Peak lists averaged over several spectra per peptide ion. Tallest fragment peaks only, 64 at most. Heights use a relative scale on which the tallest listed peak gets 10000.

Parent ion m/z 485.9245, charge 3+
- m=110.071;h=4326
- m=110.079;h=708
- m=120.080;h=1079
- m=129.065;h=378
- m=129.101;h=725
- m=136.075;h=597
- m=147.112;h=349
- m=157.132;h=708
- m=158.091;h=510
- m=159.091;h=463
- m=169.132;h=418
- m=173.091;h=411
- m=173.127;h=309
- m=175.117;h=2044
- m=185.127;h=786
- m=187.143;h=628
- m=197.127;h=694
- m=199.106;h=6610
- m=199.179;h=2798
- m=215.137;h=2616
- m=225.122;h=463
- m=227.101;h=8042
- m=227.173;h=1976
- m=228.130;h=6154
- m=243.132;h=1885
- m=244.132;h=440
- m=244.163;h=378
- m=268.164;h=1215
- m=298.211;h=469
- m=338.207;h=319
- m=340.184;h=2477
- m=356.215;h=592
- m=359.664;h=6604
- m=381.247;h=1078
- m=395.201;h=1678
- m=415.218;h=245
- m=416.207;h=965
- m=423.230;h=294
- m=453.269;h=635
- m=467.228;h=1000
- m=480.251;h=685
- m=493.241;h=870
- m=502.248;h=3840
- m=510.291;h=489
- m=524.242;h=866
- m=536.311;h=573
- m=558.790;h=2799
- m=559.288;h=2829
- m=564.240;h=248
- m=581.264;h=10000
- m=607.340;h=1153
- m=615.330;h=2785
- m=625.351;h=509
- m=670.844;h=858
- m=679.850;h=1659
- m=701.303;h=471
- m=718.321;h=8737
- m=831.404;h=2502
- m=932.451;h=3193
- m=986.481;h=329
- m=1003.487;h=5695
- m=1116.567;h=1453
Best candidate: PEIIATIHGEGYR
Estimated confidence: 99%
Molecular formula: C65H102N18O20; Calculated mass: 1454.7518 Da; Share of listed intensity explained: 85%; Cleavages seen: 11 of 12; Source protein: Aerobic respiration control protein ArcA (arcA, P0A9Q1); Position in protein: 219-231; Stretches of unproven order: G11-Y12
Explained peaks: 175.117 -> y1, 395.201 -> y3, 524.242 -> y4, 581.264 -> y5, 718.321 -> y6, 359.664 -> y6++, 831.404 -> y7, 416.207 -> y7++, 932.451 -> y8, 1003.487 -> y9, 502.248 -> y9++, 1116.567 -> y10, 558.790 -> y10++, 615.330 -> y11++, 679.850 -> y12++, 227.101 -> b2, 340.184 -> b3, 453.269 -> b4, 625.351 -> b6, 158.091 -> y1-NH3, 564.240 -> y5-NH3, 493.241 -> y9-H2O++, 670.844 -> y12-H2O++, 607.340 -> b6-H2O, 199.106 -> a2, 157.132 -> int IA-CO, 173.091 -> int AT, 185.127 -> int IA, 187.143 -> int TI-CO, 197.127 -> int TI-H2O, 199.179 -> int II-CO, 215.137 -> int TI, 225.122 -> int EI-H2O, 227.173 -> int II, 243.132 -> int EI, 298.211 -> int IIA, 338.207 -> int EII-H2O, 356.215 -> int EII, 423.230 -> int ATIH, 110.071 -> imm(H), 136.075 -> imm(Y), 244.132 -> int EI isotope, 559.288 -> y10++ isotope

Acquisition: The specimen is from Escherichia coli. Fragmentation used: HCD.